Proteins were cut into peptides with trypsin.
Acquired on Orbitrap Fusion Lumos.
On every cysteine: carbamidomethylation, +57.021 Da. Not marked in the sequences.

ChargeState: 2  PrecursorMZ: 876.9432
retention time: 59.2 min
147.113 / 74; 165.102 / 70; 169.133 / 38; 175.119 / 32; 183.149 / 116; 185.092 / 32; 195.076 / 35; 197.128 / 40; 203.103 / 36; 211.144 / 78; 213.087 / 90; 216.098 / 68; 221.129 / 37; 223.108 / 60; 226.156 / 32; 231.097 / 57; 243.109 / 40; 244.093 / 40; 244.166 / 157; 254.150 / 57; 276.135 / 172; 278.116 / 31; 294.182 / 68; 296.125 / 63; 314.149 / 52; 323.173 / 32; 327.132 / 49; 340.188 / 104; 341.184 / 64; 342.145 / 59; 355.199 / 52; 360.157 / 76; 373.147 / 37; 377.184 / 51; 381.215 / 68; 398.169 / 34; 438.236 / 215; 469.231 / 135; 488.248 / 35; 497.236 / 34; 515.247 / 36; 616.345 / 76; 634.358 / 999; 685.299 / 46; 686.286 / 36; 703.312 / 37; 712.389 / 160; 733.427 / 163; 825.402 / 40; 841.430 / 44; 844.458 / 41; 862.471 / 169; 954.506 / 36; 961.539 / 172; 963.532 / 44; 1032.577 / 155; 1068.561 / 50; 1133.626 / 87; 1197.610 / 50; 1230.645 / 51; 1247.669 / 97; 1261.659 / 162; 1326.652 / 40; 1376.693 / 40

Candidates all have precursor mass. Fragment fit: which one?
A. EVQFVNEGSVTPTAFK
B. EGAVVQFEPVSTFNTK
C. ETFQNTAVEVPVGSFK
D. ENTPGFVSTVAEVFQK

C, that is, ETFQNTAVEVPVGSFK. Matching b and y ions: 2 for A, 1 for B, 12 for C and 2 for D.

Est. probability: 99%
Peak labels: [(147.113, "y1 +K"), (294.182, "y2 +F"), (381.215, "y3 +S"), (438.236, "y4 +G"), (634.358, "y6 +PV"), (733.427, "y7 +V"), (862.471, "y8 +E"), (961.539, "y9 +V"), (1032.577, "y10 +A"), (1133.626, "y11 +T"), (1247.669, "y12 +N"), (231.097, "b2 +ET"), (616.345, "y6-H2O"), (844.458, "y8-H2O"), (1230.645, "y12-NH3"), (213.087, "b2-H2O"), (360.157, "b3-H2O"), (703.312, "b6-H2O"), (203.103, "a2"), (169.133, "internal VP-CO"), (197.128, "internal VP"), (216.098, "internal NT"), (243.109, "internal QN"), (254.150, "internal PVG"), (276.135, "internal FQ"), (341.184, "internal PVGS"), (377.184, "internal TFQ")]